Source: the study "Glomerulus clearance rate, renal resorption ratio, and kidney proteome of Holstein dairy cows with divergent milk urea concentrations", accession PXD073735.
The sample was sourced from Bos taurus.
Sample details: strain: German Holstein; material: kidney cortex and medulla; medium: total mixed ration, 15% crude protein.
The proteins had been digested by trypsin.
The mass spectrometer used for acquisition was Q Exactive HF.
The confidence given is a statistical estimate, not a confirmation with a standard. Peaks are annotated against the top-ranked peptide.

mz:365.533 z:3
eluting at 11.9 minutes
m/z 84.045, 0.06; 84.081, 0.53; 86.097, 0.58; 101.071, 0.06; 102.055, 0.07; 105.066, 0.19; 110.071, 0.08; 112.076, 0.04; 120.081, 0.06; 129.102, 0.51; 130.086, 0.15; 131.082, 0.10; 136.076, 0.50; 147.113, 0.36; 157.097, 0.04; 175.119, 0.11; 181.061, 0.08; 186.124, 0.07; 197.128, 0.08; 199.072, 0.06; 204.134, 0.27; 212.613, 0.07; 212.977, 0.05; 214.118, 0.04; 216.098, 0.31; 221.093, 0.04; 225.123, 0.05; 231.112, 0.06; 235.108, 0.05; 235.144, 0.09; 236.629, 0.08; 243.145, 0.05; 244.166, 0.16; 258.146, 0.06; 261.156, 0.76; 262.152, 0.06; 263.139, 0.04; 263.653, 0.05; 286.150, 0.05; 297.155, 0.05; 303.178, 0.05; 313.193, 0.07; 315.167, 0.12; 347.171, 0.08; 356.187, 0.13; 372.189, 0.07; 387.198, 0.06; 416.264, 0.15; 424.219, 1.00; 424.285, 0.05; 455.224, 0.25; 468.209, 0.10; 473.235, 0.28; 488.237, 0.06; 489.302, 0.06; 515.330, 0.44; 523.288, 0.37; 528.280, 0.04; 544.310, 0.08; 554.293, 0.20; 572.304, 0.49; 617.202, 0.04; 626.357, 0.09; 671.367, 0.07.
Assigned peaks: y1 = 147.113; y2 = 204.134; y3 = 261.156; y3^2 = 131.082; y4 = 424.219; y4^2 = 212.613; y5 = 523.288; b2 = 258.146; b3 = 315.167; b4 = 372.189; b5 = 473.235; b6 = 572.304; b7 = 671.367; y1-18 = 129.102; y1-17 = 130.086; y2-18 = 186.124; y3-18 = 243.145; b3-18 = 297.155; b5-18 = 455.224; b6-18 = 554.293; a6 = 544.310; int. GGT = 216.098; int. YG = 221.093; int. VY-28 = 235.144; int. VY = 263.139; immonium E-18 = 84.045; immonium K-17 = 84.081; immonium E = 102.055; immonium Y = 136.076
Top hit: KEGGTVVYGGK
Estimated confidence: 0.99
PTMs: none; Monoisotopic mass: 1093.5768 Da; Matched intensity: 67%; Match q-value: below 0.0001; From protein: Alpha-aminoadipic semialdehyde dehydrogenase (ALDH7A1, Q2KJC9); Protein's organism: Bos taurus; Precursor neutral mass: 1093.577 Da